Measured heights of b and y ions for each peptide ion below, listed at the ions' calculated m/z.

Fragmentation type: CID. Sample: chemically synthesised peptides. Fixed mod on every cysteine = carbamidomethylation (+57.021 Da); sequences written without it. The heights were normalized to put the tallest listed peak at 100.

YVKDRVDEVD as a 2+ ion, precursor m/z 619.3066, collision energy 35
233.113	3	y2
263.139	21	b2
362.156	3	y3
366.680	3	y6^2+
438.732	10	b7^2+
477.183	3	y4
488.241	35	y8^2+
503.254	30	b8^2+
506.261	10	b4
537.775	6	y9^2+
552.788	100	b9^2+
576.251	7	y5
662.362	3	b5
732.352	11	y6
761.430	7	b6
847.379	11	y7
876.457	20	b7
975.474	43	y8
1005.500	8	b8
1074.543	1	y9
1104.568	2	b9

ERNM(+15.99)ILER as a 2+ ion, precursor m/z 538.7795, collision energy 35
175.119	15	y1
286.151	3	b2
304.162	3	y2
400.194	5	b3
417.246	11	y3
474.258	76	y7^2+
530.330	100	y4
660.313	3	b5
677.365	2	y5
773.397	8	b6
791.408	7	y6
902.440	28	b7

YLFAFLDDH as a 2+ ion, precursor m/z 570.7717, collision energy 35
250.111	4	y4^2+
271.104	3	y2
277.155	28	b2
386.131	8	y3
424.223	13	b3
432.698	9	y7^2+
489.240	4	y8^2+
495.260	16	b4
499.215	20	y4
642.329	10	b5
646.283	35	y5
717.320	35	y6
755.413	7	b6
864.389	100	y7
870.440	2	b7
977.473	3	y8

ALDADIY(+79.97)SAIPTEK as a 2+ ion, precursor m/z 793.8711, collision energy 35
276.155	1	y2
300.155	5	b3
371.193	4	b4
373.208	7	y7^2+
377.203	5	y3
474.256	100	y4
486.219	12	b5
494.723	2	y8^2+
551.265	3	y9^2+
587.340	25	y5
599.304	18	b6
608.779	3	y10^2+
644.297	13	y11^2+
658.377	17	y6
701.811	11	y12^2+
745.409	33	y7
758.353	18	y13^2+
842.333	11	b7
929.365	7	b8
988.439	54	y8
1000.402	27	b9
1101.523	14	y9
1113.486	82	b10
1210.539	3	b11
1216.550	17	y10
1287.587	5	y11
1311.587	3	b12
1402.614	2	y12
1440.629	7	b13

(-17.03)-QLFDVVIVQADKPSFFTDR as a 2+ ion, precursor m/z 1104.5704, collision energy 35
372.192	5	b3
391.194	2	y3
487.219	63	b4
538.262	7	y4
586.287	77	b5
656.320	2	y11^2+
685.356	72	b6
705.854	9	y12^2+
762.409	15	b14^2+
772.362	4	y6
798.440	30	b7
811.930	14	y14^2+
835.943	1	b15^2+
861.465	41	y15^2+
869.415	100	y7
897.508	11	b8
918.978	2	y16^2+
992.512	4	y17^2+
997.510	87	y8
1017.515	1	b18^2+
1049.054	1	y18^2+
1096.604	1	b10
1112.537	11	y9
1183.574	31	y10
1311.633	36	y11
1410.701	48	y12
1436.778	1	b13
1523.810	26	b14
1622.854	10	y14

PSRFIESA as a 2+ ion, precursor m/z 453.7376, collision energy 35
177.087	31	y2
185.092	2	b2
301.176	6	b5^2+
306.130	6	y3
341.193	6	b3
365.698	50	b6^2+
409.214	100	b7^2+
419.214	2	y4
488.262	5	b4
566.282	2	y5
601.346	35	b5
722.383	4	y6
730.388	72	b6
809.415	6	y7
817.420	7	b7

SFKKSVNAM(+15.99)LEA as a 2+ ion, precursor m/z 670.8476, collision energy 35
219.098	2	y2
235.108	2	b2
332.182	7	y3
363.203	3	b3
431.743	1	b8^2+
479.217	7	y4
489.750	3	y9^2+
491.298	12	b4
505.260	7	b9^2+
550.254	8	y5
553.797	29	y10^2+
561.802	37	b10^2+
578.330	20	b5
626.324	100	b11^2+
627.332	14	y11^2+
664.297	5	y6
677.398	11	b6
763.365	3	y7
791.441	16	b7
850.398	8	y8
862.478	17	b8
978.492	14	y9
1009.514	16	b9
1106.587	6	y10
1122.598	6	b10

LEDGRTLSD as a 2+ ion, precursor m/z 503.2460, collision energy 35
221.077	13	y2
243.134	30	b2
358.161	6	b3
393.211	3	b7^2+
435.209	2	y4
436.727	19	b8^2+
446.704	3	y8^2+
571.283	5	b5
591.310	1	y5
648.331	11	y6
672.331	4	b6
763.358	100	y7
785.415	33	b7
872.447	4	b8
892.401	7	y8

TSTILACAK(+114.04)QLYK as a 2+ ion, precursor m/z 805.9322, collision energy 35
290.135	2	b3
310.176	16	y2
403.219	5	b4
423.260	10	y3
512.766	2	y7^2+
516.303	8	b5
548.284	4	y8^2+
551.319	31	y4
587.340	5	b6
594.806	1	b10^2+
604.826	9	y9^2+
651.348	2	b11^2+
661.368	15	y10^2+
711.892	20	y11^2+
732.879	2	b12^2+
747.371	6	b7
755.408	4	y12^2+
793.457	25	y5
818.408	2	b8
864.494	29	y6
1024.524	83	y7
1060.546	14	b9
1095.562	100	y8
1188.604	8	b10
1208.646	49	y9
1301.688	21	b11
1321.730	4	y10
1422.777	1	y11
1464.752	18	b12